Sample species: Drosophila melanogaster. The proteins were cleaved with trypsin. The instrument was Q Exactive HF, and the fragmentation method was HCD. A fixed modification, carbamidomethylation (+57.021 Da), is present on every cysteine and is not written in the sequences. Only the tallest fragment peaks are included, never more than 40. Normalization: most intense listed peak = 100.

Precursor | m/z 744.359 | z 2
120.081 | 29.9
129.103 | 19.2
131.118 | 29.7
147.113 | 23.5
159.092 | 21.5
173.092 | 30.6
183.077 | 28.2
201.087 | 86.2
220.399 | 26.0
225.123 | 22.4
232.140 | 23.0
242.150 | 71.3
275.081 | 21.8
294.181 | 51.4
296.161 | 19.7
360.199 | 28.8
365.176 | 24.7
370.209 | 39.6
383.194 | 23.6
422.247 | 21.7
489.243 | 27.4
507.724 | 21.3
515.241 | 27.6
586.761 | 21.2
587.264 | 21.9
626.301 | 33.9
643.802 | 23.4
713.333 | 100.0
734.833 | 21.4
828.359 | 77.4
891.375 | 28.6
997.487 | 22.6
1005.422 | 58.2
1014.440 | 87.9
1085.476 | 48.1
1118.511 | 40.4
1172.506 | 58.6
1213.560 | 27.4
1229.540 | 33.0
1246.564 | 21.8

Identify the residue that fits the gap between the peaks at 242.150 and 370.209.
Peak-to-peak difference 128.059; matches glutamine (Q), residue mass 128.059.

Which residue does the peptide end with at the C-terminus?
K = lysine.

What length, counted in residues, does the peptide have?
The peptide is 12 residues long.

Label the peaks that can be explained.
242.150,b2
1005.422,y8
1118.511,y9
370.209,b3
1229.540,y10-NH3
120.081,imm F
891.375,y7
515.241,y4
147.113,y1
225.123,b2-NH3
1246.564,y10
129.103,y1-H2O

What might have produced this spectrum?
  IQQLNFNDCHAK	0.99
Likely co-fragmented peptide: EALSAWDSHEQGR, charge 2, m/z 743.34; its peaks: b2 201.087, y2 232.140, y3 360.199, y4 489.243, y5 626.301, y6 713.333, y7 828.359, y8 1014.440, y9 1085.476, y10 1172.506